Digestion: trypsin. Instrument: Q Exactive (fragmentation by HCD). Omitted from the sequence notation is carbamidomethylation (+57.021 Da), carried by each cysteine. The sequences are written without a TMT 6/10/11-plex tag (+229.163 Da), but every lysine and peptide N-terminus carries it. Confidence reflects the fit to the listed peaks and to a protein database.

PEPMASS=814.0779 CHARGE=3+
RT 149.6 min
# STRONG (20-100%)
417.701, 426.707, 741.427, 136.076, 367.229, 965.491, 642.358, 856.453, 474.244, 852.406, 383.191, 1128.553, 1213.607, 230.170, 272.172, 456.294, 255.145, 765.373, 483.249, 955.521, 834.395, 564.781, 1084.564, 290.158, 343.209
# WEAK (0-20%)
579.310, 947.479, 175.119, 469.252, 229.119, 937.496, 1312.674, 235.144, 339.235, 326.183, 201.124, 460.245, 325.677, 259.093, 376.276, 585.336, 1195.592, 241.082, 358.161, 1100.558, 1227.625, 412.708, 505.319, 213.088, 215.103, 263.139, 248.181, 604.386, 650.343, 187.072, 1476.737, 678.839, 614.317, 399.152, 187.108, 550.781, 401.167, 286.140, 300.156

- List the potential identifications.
  1) HPDADSLYVEEVDVGEIAPR (0.99)

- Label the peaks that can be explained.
  imm. Y: 136.08
y1: 175.12
int. DA: 187.07
int. VD-CO: 187.11
int. SL: 201.12
int. PD: 213.09
int. VD: 215.10
int. VE: 229.12
cleaved tag: 230.17
int. YV-CO: 235.14
int. EE-H2O: 241.08
y2-NH3: 255.15
int. EE: 259.09
int. YV: 263.14
y2: 272.17
int. VGE: 286.14
b3 2+: 290.16
int. GEI: 300.16
b4 2+: 325.68
y3-NH3: 326.18
a1: 339.24
y3: 343.21
int. VEE: 358.16
b1: 367.23
b5 2+: 383.19
int. PDAD: 399.15
int. DVGE: 401.17
b6-H2O 2+: 417.70
b6 2+: 426.71
y4: 456.29
b7-H2O 2+: 474.24
b7 2+: 483.25
b8 2+: 564.78
b3: 579.31
y5: 585.34
b9 2+: 614.32
y6: 642.36
b4: 650.34
b10 2+: 678.84
y7: 741.43
b5: 765.37
b6-H2O: 834.40
b6: 852.41
y8: 856.45
a7: 937.50
b7-H2O: 947.48
y9: 955.52
b7: 965.49
y10: 1084.56
a8: 1100.56
b8: 1128.55
y11-H2O: 1195.59
y11: 1213.61
b9: 1227.63
y12: 1312.67

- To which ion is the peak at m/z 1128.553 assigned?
  The signal at m/z 1128.553 is annotated b8: the first 8 residues (HPDADSLY), charge 1+.

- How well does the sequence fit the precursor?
  Referenced to the computed m/z of 814.0780, the error is -0.1 ppm.

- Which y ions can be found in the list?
  y1, y2, y3, y4, y5, y6, y7, y8, y9, y10, y11 and y12.